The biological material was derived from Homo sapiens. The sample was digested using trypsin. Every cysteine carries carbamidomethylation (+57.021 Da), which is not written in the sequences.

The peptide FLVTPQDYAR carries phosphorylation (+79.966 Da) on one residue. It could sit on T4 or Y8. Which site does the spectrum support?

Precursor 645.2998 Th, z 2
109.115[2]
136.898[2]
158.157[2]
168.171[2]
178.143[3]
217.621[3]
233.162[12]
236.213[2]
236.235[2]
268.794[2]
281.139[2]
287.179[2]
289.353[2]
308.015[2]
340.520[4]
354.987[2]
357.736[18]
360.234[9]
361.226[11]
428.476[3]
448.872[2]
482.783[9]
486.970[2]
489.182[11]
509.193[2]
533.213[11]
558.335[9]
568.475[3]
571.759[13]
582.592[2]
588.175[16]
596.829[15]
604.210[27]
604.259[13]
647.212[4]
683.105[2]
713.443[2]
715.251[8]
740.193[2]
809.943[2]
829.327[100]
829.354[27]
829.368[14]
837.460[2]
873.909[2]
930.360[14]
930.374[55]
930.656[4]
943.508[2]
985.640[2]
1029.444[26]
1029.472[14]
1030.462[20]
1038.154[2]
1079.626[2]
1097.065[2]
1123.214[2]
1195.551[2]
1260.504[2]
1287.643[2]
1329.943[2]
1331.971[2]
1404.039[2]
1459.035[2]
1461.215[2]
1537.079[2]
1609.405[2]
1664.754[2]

Y8 carries the modification: FLVTPQDY(ph)AR. Supporting ion data: y_3 at 489.182, y_4 at 604.210 and y_6 at 829.327. Fit: Y8, not T4.

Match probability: 99%
Assigned peaks:
* 489.182 = y_3
* 604.210 = y_4
* 829.327 = y_6
* 930.374 = y_7
* 1029.444 = y_8
* 571.759 = y_9^2+
* 360.234 = b_3
* 558.335 = b_5
* 715.251 = y_5-NH3
* 233.162 = a_2